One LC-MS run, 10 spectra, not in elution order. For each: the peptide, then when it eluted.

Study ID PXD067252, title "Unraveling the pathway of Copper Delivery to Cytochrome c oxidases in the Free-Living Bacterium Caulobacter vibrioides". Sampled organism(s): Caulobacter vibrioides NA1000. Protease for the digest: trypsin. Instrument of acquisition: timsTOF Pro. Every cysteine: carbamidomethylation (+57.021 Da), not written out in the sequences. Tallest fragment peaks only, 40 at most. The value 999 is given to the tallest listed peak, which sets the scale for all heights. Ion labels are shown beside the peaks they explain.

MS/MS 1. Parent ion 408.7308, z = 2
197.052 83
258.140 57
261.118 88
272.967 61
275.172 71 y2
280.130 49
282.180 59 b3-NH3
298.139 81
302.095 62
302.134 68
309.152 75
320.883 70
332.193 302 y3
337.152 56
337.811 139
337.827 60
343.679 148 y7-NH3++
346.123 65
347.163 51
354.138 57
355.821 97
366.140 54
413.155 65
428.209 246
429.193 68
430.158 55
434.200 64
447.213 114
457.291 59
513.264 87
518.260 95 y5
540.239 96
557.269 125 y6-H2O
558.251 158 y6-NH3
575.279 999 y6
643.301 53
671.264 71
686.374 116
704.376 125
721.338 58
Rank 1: IKGADGQK, firm
Elution time: 4.3 minutes

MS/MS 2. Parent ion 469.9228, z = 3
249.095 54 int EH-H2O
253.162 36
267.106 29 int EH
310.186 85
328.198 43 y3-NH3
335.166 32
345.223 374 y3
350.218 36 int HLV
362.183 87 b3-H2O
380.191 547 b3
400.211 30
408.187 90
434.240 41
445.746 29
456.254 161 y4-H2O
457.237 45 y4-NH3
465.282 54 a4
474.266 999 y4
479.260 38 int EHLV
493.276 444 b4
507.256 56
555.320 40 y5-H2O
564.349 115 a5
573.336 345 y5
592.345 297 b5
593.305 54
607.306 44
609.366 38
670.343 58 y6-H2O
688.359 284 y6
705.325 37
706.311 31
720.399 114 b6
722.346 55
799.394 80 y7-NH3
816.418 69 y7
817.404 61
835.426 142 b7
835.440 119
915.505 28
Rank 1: IEHLVQDVEGLR, firm
Elution time: 32.1 minutes

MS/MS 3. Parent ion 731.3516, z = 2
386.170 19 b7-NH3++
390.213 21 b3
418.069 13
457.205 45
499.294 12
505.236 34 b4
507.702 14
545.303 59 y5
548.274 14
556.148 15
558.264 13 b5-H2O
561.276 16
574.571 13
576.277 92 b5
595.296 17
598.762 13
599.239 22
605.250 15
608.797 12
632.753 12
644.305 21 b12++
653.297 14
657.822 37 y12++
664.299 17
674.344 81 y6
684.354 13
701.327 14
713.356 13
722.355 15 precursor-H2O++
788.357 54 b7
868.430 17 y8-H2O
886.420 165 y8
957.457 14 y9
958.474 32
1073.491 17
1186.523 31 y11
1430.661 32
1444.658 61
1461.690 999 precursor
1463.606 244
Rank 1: FKNDAPDEGAELR, firm
Elution time: 20.8 minutes

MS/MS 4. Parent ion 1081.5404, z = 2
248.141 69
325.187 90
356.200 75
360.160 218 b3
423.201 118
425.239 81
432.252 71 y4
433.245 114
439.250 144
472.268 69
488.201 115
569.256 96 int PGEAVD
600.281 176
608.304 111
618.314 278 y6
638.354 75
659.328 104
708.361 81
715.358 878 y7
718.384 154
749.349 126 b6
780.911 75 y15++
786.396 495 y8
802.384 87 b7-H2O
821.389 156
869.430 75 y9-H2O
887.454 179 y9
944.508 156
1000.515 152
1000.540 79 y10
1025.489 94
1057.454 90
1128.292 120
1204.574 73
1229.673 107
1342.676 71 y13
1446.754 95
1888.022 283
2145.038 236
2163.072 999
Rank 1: LMDLEFANEVLTAPGEAVDK, firm
Elution time: 45.4 minutes

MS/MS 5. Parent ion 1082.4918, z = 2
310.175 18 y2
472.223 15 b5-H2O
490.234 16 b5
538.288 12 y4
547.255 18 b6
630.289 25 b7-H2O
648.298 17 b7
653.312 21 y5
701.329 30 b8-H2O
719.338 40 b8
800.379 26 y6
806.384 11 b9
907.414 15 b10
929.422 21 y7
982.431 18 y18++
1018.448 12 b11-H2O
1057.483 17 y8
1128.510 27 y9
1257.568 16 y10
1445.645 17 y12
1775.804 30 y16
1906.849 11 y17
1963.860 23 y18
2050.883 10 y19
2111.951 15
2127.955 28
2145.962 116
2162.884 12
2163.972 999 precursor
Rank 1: LSGMTGTASTEAQEFDDIYK, firm
Elution time: 36.9 minutes

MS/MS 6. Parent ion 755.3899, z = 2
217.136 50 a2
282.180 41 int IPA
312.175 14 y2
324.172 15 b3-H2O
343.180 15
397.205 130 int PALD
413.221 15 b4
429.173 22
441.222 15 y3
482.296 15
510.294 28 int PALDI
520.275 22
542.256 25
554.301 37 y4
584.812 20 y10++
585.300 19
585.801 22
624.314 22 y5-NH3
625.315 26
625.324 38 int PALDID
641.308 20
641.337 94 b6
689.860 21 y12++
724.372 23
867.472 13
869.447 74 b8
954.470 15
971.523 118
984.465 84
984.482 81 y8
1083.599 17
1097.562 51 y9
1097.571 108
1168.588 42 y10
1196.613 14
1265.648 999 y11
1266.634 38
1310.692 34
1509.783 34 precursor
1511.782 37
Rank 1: MIPALDIDSLEHR, firm
Elution time: 38.8 minutes

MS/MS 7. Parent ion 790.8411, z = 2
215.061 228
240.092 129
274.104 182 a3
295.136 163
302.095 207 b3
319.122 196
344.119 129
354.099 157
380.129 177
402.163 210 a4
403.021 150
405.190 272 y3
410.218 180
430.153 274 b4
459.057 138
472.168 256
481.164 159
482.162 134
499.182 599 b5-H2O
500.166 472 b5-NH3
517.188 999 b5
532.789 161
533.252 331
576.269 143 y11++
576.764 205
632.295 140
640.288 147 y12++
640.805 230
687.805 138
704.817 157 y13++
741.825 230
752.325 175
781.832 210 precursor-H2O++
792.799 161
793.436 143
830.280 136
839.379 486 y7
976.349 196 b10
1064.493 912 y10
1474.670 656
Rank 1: DGEQSPGASM[Oxidation]SLEEK, firm
Elution time: 18.6 minutes

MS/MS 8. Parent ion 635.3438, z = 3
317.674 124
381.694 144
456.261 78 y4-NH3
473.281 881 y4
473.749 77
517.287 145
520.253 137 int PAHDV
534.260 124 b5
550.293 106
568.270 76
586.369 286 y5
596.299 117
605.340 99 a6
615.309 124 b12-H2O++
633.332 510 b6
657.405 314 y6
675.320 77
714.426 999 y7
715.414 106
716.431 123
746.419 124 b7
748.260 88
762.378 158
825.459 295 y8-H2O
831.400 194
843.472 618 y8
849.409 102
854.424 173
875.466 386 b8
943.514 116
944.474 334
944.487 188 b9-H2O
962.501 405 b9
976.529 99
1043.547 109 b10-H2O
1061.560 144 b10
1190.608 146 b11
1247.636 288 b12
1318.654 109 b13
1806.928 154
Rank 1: IPAHDVLESVEGALGQIR, firm
Elution time: 44.2 minutes

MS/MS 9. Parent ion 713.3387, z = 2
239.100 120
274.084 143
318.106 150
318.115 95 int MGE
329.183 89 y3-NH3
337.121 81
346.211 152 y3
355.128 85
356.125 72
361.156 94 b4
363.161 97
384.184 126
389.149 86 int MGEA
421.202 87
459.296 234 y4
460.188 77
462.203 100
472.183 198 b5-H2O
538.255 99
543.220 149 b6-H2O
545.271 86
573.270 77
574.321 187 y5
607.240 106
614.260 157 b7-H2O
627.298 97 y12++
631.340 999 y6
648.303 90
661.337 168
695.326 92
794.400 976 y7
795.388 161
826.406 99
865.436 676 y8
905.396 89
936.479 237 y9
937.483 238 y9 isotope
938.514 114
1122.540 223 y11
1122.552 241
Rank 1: ATMGEAAYGDLQAK, firm
Elution time: 27.4 minutes

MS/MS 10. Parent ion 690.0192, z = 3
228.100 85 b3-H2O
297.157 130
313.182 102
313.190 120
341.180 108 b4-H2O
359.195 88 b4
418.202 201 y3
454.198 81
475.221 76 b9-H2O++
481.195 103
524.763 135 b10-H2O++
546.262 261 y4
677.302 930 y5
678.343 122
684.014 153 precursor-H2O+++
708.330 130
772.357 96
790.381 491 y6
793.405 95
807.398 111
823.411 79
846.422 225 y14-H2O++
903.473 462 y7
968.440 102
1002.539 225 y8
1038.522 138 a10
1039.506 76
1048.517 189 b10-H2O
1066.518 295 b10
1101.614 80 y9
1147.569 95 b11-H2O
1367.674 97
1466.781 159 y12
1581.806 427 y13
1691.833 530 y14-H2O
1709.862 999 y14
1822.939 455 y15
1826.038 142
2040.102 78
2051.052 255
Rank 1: SGTIQDVEHVVILMQENR, firm
Elution time: 41.9 minutes